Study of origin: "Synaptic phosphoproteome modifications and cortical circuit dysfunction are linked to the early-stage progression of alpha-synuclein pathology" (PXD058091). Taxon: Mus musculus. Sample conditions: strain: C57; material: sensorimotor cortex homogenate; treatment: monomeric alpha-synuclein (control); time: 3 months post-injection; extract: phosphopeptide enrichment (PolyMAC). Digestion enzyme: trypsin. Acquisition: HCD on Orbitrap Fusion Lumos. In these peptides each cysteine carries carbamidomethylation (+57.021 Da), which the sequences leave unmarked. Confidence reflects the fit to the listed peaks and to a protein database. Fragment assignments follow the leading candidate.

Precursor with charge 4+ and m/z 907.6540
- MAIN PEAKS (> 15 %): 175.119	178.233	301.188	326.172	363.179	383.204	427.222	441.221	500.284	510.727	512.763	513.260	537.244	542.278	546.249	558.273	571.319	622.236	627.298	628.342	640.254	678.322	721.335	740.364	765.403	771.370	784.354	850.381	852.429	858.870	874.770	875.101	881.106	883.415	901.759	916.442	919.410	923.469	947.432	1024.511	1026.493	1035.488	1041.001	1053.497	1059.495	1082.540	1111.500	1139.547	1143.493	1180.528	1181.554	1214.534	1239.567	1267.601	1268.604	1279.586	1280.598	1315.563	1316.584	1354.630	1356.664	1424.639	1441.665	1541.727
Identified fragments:
301.188 y3
558.273 y5
916.442 b10
1053.497 b11
740.364 b15(2+)
627.298 y6-H3PO4
1143.493 y10-H3PO4
1214.534 y11-H3PO4
1315.563 y12-H3PO4
1035.488 b11-H2O
Sequence: GDTSTTKPGAHPTLDANGDALGHTACLQDS[Phospho]PCPGK (90%)
Modified residues: phosphorylation on S30; Chemical formula: C145H232N45O58PS2; Calculated monoisotopic mass: 3626.5767 Da; Cleavages seen: 5 of 34; From protein: Adhesion G protein-coupled receptor A1 (Adgra1, Q8C4G9); Protein's organism: Mus musculus